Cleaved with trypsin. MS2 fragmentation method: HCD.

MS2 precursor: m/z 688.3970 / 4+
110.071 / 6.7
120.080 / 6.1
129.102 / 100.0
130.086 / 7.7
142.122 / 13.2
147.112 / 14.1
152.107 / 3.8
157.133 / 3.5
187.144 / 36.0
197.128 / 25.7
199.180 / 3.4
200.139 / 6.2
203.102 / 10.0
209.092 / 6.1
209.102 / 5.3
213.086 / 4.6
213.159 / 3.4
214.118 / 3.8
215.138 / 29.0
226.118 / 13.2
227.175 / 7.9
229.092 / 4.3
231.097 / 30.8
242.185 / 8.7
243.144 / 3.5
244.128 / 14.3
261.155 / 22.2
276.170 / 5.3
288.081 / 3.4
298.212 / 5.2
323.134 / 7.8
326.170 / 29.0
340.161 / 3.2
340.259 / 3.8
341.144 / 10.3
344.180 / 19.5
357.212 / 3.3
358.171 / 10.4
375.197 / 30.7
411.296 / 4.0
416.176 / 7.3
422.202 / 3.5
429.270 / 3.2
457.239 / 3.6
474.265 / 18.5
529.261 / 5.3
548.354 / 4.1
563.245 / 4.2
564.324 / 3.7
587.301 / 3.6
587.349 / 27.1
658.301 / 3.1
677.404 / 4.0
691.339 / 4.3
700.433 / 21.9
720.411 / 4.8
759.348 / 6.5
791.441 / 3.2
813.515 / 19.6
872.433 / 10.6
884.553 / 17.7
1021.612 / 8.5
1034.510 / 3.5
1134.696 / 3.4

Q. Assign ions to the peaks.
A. y1+ +K (147.112); y2+ +N (261.155); y3+ +N (375.197); y4+ +V (474.265); y5+ +L (587.349); y6+ +I (700.433); y7+ +L (813.515); y8+ +A (884.553); y9+ +H (1021.612); y10+ +L (1134.696); b2+ +IT (215.138); b3+ +E (344.180); b8+ (872.433); y1-H2O+ (129.102); y1-NH3+ (130.086); y2-H2O+ (243.144); y2-NH3+ (244.128); y3-NH3+ (358.171); y4-NH3+ (457.239); b2-H2O+ (197.128); b3-H2O+ (326.170); a2+ (187.144); internal LI-CO (199.180); internal TE-CO (203.102); internal HA (209.102); internal TE-H2O (213.086); internal LV (213.159); internal VN (214.118); internal LI (227.175); internal NN (229.092); internal TE (231.097); internal IK (242.185); internal FK (276.170); internal DGD (288.081); internal ALI (298.212); internal LIL (340.259); internal IKD (357.212); internal ALIL (411.296); internal KDGD (416.176); immonium H (110.071); immonium F (120.080)

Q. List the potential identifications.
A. ITEIKDGDFKNLKNLHALILVNNK (99%)

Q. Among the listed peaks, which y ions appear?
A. y1, y2, y3, y4, y5, y6, y7, y8, y9 and y10.

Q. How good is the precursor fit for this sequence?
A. +3.6 ppm, based on a calculated m/z of 688.3945.

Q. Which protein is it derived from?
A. Decorin (DCN, P07585), residues 93 to 116.

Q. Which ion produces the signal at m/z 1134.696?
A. m/z 1134.696 corresponds to y10+, i.e. the last 10 residues (LHALILVNNK), charge 1+.